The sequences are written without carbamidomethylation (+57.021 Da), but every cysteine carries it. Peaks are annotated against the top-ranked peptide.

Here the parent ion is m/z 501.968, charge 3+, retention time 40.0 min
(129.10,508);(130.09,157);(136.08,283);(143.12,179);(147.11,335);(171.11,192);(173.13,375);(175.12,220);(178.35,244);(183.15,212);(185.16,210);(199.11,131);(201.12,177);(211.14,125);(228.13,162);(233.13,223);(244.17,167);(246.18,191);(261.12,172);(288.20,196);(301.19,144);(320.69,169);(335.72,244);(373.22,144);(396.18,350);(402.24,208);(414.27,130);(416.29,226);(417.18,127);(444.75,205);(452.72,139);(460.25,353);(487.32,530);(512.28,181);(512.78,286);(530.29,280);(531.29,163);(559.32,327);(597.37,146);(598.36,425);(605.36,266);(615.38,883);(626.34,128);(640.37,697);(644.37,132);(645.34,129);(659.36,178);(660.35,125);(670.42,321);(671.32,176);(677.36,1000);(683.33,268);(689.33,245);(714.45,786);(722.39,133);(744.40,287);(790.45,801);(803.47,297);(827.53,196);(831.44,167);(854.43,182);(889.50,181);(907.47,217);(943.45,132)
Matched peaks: 677.36 b6, 615.38 y6, 790.45 b7, 714.45 y7, 487.32 y5, 129.10 y1-H2O, 598.36 y6-NH3, 147.11 y1, 530.29 b5, 416.29 y4, 827.53 y8, 246.18 y2, 512.28 b5-H2O, 659.36 b6-H2O, 244.17 y5 2+, 130.09 y1-NH3, 414.27 y8 2+
What it could be:
  KNVSTFLVQAGLVK, 99%
Mods: none | Chemical formula: C69H118N18O19 | Monoisotopic mass: 1502.8821 Da | Matched intensity: 41% | Bonds covered: 8 of 13 | Neutral mass: 1502.882 Da

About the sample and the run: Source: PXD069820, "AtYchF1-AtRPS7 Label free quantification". Source species: Arabidopsis thaliana. Proteolysis: trypsin. Spectra from Orbitrap Fusion Lumos, fragmentation method HCD.